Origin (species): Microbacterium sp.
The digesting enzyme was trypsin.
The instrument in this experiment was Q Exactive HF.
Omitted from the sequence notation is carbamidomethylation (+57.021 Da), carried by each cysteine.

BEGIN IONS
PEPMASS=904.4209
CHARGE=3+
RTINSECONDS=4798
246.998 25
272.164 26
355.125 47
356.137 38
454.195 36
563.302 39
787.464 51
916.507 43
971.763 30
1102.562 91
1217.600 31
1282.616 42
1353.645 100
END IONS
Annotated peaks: 787.464 is y(7); 916.507 is y(8) +E; 1102.562 is y(10) +DA; 1217.600 is y(11) +D; 1282.616 is y(24)-H2O(2+); 355.125 is b(4)-H2O; 454.195 is b(5)-H2O; 356.137 is internal AHM[Oxidation]
Match: EGADVAIAHM[Oxidation]PEEQDDAEDTLALVR (possible, 60%)
Measured neutral mass: 2710.241 Da